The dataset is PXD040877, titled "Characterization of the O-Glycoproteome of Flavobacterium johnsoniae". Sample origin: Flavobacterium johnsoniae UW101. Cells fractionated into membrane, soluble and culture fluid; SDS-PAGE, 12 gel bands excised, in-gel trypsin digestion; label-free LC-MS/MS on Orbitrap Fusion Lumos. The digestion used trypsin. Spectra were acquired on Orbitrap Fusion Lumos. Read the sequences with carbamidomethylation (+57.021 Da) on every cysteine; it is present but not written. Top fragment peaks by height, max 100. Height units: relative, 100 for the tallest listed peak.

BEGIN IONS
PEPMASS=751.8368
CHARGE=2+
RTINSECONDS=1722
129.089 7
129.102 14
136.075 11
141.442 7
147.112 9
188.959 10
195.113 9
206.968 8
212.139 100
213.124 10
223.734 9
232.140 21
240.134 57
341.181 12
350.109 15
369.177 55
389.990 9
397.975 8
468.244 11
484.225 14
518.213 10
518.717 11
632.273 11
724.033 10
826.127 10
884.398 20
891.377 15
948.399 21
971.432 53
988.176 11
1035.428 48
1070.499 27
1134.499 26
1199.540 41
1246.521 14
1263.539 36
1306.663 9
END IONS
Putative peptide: [Delta:H(2)C(2)]-NVEVSGPYM[Oxidation]HDGR - likely, 75%
Neutral mass: 1501.659 Da
Peak identities: 232.140 [y2+], 484.225 [y4+], 891.377 [y7+], 948.399 [y8+], 1035.428 [y9+], 518.213 [y9++], 1134.499 [y10+], 1263.539 [y11+], 632.273 [y11++], 240.134 [b2+], 369.177 [b3+], 468.244 [b4+], 884.398 [y8-CH4SO+], 971.432 [y9-CH4SO+], 1070.499 [y10-CH4SO+], 1199.540 [y11-CH4SO+], 1246.521 [y11-NH3+], 212.139 [a2+], 341.181 [a3+], 136.075 [immonium Y], 518.717 [y9++ 13C]